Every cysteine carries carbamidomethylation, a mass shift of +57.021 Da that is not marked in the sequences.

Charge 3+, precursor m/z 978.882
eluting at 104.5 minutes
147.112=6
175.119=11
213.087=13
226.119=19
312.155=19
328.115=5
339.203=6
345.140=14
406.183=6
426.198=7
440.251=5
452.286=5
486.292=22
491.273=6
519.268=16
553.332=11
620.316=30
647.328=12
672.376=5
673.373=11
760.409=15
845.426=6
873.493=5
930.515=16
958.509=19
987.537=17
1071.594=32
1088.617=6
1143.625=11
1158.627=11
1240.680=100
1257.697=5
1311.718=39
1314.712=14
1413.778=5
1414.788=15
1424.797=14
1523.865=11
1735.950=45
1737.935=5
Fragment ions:
| m/z | ion |
|---|---|
| 175.119 | y1 |
| 647.328 | y6 |
| 760.409 | y7 |
| 873.493 | y8 |
| 987.537 | y9 |
| 1143.625 | y11 |
| 1240.680 | y12 |
| 1311.718 | y13 |
| 1424.797 | y14 |
| 1523.865 | y15 |
| 1735.950 | y17 |
| 406.183 | b4 |
| 519.268 | b5 |
| 620.316 | b6 |
| 845.426 | b8 |
| 958.509 | b9 |
| 1071.594 | b10 |
| 491.273 | a5 |
| 930.515 | a9 |
| 213.087 | internal PD |
| 226.119 | internal PQ |
| 312.155 | internal PDV |
| 339.203 | internal PQI |
| 440.251 | internal LTPQ |
| 452.286 | internal PQIL |
Candidates, best first: {"GPNHLTPQILKPDVIAPGVNILAGWTGR": 0.98}
Mods: none
Theoretical neutral mass: 2933.6239 Da
Matched intensity: 77%
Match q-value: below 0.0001
Protein: Subtilisin-like protease (KK1_027735, A0A151S6P4)
Position in protein: 489-516

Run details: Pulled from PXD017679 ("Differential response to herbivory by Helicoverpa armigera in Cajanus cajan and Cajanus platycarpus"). This sample is of Cajanus cajan origin. The sample: material: leaf. Protein cleavage by trypsin. Spectra were acquired on Q Exactive HF.